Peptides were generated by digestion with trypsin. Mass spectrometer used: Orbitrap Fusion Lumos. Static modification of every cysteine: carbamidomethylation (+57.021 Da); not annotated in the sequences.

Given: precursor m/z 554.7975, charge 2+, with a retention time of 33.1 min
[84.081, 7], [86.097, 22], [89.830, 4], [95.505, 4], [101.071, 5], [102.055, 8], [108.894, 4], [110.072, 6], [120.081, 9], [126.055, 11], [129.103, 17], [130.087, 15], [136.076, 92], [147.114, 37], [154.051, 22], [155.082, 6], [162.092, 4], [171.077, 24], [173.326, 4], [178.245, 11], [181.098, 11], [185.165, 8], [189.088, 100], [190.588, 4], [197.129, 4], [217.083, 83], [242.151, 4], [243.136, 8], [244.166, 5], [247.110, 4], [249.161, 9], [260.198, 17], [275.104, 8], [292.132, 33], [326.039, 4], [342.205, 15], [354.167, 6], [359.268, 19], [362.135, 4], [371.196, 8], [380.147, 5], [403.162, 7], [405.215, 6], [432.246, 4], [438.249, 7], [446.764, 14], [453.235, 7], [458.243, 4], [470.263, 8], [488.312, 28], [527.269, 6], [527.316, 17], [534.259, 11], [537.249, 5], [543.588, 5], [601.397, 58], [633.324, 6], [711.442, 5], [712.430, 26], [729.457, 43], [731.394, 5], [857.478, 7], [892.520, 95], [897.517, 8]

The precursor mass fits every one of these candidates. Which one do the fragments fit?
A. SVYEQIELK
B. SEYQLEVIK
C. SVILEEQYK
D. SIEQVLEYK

SEYQLEVIK, candidate B. The counts of b and y ions that match are 2 for A, 10 for B, 1 for C and 1 for D.

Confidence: confident, 99%
Annotation:
147.114 → y1
260.198 → y2
359.268 → y3
488.312 → y4
601.397 → y5
729.457 → y6
892.520 → y7
446.764 → y7²⁺
217.083 → b2
380.147 → b3
129.103 → y1-H2O
130.087 → y1-NH3
711.442 → y6-H2O
712.430 → y6-NH3
438.249 → y7-NH3²⁺
362.135 → b3-H2O
189.088 → a2
242.151 → internal QL
243.136 → internal LE
292.132 → internal YQ
342.205 → internal LEV
371.196 → internal QLE
405.215 → internal YQL
470.263 → internal QLEV
534.259 → internal EYQL
84.081 → immonium K-NH3
86.097 → immonium L/I
101.071 → immonium Q
102.055 → immonium E
136.076 → immonium Y